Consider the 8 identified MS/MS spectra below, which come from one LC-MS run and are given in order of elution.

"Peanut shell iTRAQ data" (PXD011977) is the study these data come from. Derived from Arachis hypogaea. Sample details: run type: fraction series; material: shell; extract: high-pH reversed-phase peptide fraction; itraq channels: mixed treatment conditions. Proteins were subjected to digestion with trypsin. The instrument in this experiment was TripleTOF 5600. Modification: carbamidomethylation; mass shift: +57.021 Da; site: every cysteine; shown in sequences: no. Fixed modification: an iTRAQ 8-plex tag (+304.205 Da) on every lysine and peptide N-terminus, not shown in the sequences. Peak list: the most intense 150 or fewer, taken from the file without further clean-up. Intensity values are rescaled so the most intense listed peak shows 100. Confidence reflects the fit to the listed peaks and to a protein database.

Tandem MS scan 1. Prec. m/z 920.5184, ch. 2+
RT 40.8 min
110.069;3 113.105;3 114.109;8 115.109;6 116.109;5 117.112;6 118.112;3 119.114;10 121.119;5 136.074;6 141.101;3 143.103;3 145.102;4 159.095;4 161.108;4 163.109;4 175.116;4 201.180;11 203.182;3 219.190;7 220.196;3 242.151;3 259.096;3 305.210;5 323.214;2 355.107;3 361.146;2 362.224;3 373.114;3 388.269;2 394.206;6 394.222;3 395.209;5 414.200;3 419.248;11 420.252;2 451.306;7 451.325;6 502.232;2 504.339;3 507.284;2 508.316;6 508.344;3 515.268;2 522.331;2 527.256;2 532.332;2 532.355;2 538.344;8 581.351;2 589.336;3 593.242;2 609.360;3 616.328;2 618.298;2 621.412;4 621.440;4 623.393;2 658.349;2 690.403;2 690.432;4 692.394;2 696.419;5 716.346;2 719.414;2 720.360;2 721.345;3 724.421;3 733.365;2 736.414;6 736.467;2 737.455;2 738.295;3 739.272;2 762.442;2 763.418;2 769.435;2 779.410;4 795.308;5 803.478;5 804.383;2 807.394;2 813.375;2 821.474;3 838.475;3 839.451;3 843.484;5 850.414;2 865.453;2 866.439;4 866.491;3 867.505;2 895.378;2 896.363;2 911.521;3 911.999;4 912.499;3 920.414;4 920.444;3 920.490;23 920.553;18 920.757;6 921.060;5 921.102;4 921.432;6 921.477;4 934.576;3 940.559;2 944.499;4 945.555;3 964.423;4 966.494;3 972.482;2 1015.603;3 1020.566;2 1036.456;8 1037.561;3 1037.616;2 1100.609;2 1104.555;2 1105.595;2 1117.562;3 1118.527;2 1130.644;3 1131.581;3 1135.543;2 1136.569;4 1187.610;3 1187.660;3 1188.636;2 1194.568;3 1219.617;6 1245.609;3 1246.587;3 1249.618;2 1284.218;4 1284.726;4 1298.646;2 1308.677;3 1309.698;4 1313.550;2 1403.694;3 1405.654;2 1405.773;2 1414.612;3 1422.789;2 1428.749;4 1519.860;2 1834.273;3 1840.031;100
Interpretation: NLGTLWDDLGK, 90%
Elemental formula: C69[13C]14H134N20[15N]2O24; Error: -7.0 ppm; Measured neutral mass: 1839.022 Da
Assignments: precursor 1840.03; b1 419.25; tag reporter 119.11; tag reporter 114.11; y1 451.33; b8 1219.62; tag reporter 115.11; tag reporter 117.11; b5 803.48; tag reporter 121.12; tag reporter 116.11; tag ion 305.21; y3 621.41; precursor-17^2+ 912.00; precursor-17^2+ isotope 912.50; tag reporter 113.11; tag reporter 118.11; a2 504.34; y9 1308.68; precursor-18^2+ 911.52; y6 1037.56; y2 508.34; y4-17 719.41; b1 isotope 420.25; b2 532.33; b4 690.40

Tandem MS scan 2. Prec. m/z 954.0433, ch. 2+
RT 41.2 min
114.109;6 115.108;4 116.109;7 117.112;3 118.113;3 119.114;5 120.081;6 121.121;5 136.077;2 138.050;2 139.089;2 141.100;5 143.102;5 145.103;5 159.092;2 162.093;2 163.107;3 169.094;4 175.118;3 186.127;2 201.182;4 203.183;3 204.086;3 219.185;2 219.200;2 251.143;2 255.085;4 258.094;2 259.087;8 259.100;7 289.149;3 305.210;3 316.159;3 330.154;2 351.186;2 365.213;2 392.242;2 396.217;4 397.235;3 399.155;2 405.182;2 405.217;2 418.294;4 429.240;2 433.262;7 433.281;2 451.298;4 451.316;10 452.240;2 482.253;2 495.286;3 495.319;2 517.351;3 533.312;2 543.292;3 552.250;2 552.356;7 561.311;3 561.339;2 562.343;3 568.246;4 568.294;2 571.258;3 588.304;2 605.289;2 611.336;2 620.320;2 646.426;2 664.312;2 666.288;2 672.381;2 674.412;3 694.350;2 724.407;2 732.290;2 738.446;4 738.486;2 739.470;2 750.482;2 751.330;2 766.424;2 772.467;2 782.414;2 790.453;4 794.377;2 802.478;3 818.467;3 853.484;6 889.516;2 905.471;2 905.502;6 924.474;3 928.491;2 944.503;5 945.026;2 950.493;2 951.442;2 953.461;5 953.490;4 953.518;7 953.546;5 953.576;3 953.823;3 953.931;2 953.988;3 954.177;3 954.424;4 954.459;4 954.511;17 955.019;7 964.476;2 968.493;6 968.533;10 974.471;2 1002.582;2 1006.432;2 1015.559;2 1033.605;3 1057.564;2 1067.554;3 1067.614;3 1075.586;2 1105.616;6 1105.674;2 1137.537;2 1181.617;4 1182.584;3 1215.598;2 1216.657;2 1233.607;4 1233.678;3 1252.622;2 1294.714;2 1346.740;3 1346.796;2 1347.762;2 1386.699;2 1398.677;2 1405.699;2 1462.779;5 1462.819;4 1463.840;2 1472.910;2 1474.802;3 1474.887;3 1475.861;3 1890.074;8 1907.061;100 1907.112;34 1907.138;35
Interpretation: QQLQSISASLASLTR, 90%
Elemental formula: C74[13C]7H143N24[15N]O27; Error: -3.7 ppm; Species: Arachis hypogaea; Measured neutral mass: 1906.072 Da
Assignments: b1 433.26; tag reporter 116.11; y11 1105.62; tag reporter 114.11; y9 905.50; tag reporter 119.11; tag reporter 121.12; tag reporter 115.11; b3 674.41; tag ion 305.21; tag reporter 117.11; tag reporter 118.11; y1 175.12; y12 1233.68; y13 1346.74; y8 818.47; y14 1474.80; b4 802.48; y12-17 1216.66; precursor-18^2+ 945.03; b2 561.34; y7-18^2+ 365.21; b5 889.52; b6 1002.58; a3 646.43

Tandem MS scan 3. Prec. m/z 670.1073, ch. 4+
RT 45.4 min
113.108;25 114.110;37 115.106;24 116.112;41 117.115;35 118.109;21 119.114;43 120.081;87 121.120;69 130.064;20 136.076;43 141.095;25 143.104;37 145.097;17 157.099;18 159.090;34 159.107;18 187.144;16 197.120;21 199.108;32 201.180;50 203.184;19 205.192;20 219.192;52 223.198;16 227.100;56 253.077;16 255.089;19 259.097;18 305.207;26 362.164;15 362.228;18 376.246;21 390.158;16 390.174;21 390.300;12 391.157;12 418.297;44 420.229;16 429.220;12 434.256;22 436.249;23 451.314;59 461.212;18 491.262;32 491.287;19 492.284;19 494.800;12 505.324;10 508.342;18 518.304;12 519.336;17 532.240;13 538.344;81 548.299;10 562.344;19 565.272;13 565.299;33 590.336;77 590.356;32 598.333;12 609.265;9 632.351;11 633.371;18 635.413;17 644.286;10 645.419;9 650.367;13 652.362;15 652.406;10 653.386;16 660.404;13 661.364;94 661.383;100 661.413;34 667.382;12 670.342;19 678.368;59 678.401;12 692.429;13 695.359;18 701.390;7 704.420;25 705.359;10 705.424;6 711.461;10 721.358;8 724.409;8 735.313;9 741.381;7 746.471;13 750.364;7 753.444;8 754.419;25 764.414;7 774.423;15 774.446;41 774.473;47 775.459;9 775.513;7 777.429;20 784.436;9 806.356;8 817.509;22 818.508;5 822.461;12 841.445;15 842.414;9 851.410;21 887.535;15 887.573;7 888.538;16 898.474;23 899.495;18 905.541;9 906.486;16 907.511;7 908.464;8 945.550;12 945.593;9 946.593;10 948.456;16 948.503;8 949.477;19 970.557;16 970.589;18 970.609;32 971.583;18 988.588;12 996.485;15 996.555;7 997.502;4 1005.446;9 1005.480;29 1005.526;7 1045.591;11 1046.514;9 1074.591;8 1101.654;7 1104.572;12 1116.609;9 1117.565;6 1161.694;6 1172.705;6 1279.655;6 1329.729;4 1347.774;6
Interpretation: GEVALLTIAPEYAFGSSESK, 99%
Elemental formula: C107[13C]14H193N27[15N]2O38; Error: -17.6 ppm; Measured neutral mass: 2676.400 Da
Assignments: b4 661.38; y2 538.34; b3 590.34; tag reporter 121.12; y1 451.31; b5 774.47; tag reporter 119.11; immonium Y 136.08; tag reporter 116.11; tag reporter 114.11; tag reporter 117.12; b2 491.26; tag ion 305.21; tag reporter 113.11; y4 754.42; tag reporter 115.11; y6 898.47; tag reporter 118.11; a3 562.34; b7-18 970.59; b1 362.23; b6 isotope 888.54; y5 841.45; b6 887.54; y3-17 650.37; b7 988.59; y3 667.38; b8 1101.65; y9 1279.66; b9 1172.71

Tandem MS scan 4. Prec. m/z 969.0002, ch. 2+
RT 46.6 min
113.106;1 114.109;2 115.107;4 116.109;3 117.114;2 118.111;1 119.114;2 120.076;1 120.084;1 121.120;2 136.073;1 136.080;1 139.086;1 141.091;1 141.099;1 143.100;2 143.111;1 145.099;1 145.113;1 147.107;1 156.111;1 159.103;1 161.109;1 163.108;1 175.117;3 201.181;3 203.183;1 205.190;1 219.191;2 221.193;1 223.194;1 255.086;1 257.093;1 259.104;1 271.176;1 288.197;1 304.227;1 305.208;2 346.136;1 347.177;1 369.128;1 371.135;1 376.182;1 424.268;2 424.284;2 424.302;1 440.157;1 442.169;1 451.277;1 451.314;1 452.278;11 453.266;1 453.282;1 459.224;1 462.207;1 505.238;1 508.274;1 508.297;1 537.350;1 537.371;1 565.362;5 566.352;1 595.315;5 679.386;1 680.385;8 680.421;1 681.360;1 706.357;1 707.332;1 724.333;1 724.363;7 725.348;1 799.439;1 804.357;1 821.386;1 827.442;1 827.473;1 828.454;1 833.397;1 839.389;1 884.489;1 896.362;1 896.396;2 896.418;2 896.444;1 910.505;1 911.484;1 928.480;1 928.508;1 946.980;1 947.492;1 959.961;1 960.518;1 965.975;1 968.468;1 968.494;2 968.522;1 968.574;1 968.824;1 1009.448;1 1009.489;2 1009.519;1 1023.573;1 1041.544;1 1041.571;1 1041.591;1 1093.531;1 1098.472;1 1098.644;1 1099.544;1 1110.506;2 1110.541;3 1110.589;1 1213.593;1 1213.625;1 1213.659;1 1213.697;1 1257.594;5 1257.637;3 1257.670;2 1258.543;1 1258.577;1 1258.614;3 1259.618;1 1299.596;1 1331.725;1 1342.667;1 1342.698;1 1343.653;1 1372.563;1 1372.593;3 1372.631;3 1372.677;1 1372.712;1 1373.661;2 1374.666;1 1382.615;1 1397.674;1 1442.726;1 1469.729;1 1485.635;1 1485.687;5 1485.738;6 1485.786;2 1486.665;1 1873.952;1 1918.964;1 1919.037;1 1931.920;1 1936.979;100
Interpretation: FIDFTIGDESGYIR, 99%
Elemental formula: C82[13C]7H133N20[15N]O27; Error: -1.4 ppm; Species: Arachis hypogaea; Measured neutral mass: 1935.986 Da
Assignments: precursor 1936.98; b1 452.28; b3 680.39; y6 724.36; y13 1485.74; y11 1257.59; b2 565.36; y5 595.32; tag reporter 115.11; y10 1110.54; y1 175.12; tag reporter 116.11; y12 1372.63; tag reporter 119.11; tag reporter 114.11; tag reporter 117.11; y9 1009.49; a1 424.28; tag reporter 121.12; y8 896.42; tag ion 305.21; tag reporter 118.11; tag reporter 113.11; b8 1213.63; b4 827.44; b5 928.51; b1 isotope 453.28; y2-17 271.18; a2 537.37; y6-18 706.36; y7 839.39; b6-18 1023.57; y2 288.20; y7-18 821.39; b6 1041.59; b5-18 910.51; immonium Y 136.07; b9 1342.67; y6-17 707.33; int(IDF) 376.18; y9^2+ 505.24

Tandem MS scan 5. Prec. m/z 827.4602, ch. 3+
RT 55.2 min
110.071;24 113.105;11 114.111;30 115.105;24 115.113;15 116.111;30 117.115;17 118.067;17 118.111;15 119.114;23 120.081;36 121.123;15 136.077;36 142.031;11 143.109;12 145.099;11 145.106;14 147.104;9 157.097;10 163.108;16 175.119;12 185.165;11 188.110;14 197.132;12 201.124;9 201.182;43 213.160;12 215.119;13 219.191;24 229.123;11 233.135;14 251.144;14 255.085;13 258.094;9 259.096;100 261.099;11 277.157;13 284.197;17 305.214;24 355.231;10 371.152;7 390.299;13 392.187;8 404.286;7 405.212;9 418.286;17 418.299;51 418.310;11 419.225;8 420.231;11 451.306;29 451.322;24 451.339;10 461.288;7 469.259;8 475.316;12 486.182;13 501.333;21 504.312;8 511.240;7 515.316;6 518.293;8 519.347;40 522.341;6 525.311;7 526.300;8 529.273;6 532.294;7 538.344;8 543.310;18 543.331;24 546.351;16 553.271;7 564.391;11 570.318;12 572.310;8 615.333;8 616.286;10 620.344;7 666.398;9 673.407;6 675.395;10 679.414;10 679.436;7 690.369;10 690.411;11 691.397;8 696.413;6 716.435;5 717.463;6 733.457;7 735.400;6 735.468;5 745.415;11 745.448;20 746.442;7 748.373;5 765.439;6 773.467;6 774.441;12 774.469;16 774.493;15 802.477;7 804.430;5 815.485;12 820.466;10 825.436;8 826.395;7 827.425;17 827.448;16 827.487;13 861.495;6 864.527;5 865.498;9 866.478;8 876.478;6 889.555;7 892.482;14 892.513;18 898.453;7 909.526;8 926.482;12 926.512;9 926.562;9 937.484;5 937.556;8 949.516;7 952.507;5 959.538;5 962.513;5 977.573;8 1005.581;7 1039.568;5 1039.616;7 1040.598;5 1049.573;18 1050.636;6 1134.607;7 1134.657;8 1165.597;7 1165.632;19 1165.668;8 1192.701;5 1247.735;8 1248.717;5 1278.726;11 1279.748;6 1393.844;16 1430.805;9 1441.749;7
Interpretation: LQLDYLDLYLVHFPVATR, 99%
Elemental formula: C111[13C]7H182N27[15N]O30; Error: -7.8 ppm; Measured neutral mass: 2479.359 Da
Assignments: b1 418.30; immonium Y 136.08; tag reporter 114.11; tag reporter 116.11; tag reporter 115.11; tag ion 305.21; y5 543.33; immonium H 110.07; tag reporter 119.11; b7 1165.63; tag reporter 117.12; b4 774.47; b2 546.35; tag reporter 118.11; tag reporter 115.11; a1 390.30; y1 175.12; tag reporter 113.11; b8 1278.73; y8 926.51; y12 1430.81; y5-17 526.30; y9 1039.62; y5-18 525.31; b6 1050.64

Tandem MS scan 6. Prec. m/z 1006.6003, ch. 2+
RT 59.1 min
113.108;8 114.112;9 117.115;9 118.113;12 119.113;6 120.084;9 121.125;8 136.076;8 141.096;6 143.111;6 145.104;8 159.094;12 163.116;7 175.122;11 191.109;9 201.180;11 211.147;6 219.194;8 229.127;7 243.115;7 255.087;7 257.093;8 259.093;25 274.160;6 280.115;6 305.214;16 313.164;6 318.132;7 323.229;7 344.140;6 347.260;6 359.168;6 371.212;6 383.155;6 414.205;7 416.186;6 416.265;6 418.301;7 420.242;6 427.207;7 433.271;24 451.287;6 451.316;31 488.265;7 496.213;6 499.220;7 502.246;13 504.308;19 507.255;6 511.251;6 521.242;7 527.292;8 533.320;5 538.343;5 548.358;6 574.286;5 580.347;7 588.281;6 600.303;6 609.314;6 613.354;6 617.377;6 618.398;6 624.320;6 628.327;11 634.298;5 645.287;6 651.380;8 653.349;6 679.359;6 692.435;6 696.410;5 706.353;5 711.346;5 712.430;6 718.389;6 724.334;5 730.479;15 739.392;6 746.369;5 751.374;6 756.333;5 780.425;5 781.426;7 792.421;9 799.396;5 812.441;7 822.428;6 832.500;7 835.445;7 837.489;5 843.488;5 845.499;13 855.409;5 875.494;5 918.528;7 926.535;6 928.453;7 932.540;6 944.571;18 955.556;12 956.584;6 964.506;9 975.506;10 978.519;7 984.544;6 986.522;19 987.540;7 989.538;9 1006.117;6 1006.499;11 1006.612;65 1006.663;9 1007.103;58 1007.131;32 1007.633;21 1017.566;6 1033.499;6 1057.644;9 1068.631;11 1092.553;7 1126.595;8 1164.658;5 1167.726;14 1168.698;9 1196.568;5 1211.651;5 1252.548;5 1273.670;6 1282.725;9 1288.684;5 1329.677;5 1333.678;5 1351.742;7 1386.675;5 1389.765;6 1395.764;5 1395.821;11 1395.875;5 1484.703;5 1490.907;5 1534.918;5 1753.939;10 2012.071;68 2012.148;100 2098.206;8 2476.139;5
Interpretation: QALLDVLPILSELQR, 99%
Elemental formula: C84[13C]7H158N23[15N]O26; Error: -6.2 ppm; Measured neutral mass: 2011.186 Da
Assignments: precursor^2+ 1006.61; b1 433.27; b2 504.31; b6 944.57; tag ion 305.21; b4 730.48; y10 1167.73; b5 845.50; tag reporter 118.11; y8 955.56; y1 175.12; y12 1395.82; y9 1068.63; tag reporter 117.12; y11 1282.73; b7 1057.64; tag reporter 114.11; tag reporter 113.11; y4-18 527.29; tag reporter 119.11; y3 416.27; y13-18 1490.91

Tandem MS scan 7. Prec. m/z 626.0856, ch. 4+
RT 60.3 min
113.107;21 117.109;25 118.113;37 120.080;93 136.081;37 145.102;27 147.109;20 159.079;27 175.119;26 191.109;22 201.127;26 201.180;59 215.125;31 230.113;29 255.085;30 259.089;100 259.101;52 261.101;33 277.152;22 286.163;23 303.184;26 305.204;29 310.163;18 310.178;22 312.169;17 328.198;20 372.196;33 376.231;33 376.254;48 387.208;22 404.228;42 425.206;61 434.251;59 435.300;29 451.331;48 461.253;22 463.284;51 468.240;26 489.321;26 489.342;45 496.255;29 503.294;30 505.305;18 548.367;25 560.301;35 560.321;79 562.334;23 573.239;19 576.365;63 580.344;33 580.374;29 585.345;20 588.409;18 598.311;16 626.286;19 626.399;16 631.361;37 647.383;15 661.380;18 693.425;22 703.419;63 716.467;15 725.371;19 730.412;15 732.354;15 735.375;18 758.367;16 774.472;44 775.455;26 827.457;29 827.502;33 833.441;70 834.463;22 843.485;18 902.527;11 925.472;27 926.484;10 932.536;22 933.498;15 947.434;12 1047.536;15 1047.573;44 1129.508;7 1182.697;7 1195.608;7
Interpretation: AIVDASEGFVYLVSSVGVTGAR, 99%
Elemental formula: C105[13C]7H181N28[15N]O35; Error: -13.9 ppm; Measured neutral mass: 2500.313 Da
Assignments: y6 560.32; y9 833.44; b4 703.42; b1 376.25; b2 489.34; b8 1047.57; b5 774.47; y4 404.23; tag reporter 118.11; y5 503.29; int(TGA) 230.11; y1 175.12; y3 303.18; tag reporter 117.11; precursor^3+ 834.46; y4-17 387.21; y10 932.54; tag reporter 113.11; b3 588.41; b6-18 843.49

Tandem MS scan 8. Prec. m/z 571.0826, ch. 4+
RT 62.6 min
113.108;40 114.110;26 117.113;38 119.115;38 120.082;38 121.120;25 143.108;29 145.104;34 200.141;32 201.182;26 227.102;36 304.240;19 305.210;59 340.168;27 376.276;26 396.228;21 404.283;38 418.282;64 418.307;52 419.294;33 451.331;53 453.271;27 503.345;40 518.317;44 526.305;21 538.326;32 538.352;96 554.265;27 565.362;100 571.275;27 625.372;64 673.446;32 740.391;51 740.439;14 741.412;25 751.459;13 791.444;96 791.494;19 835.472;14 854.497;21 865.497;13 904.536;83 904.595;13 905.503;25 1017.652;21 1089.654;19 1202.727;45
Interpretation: LFPEIIANILLDSSK, 90%
Elemental formula: C92[13C]14H177N23[15N]2O29; Error: -23.7 ppm; Measured neutral mass: 2280.301 Da
Assignments: b2 565.36; b4 791.44; y2 538.35; b5 904.54; y3 625.37; tag ion 305.21; y4 740.39; b8 1202.73; tag reporter 113.11; tag reporter 117.11; tag reporter 119.12; int(PEII) 453.27; tag reporter 114.11; tag reporter 121.12; y5-18 835.47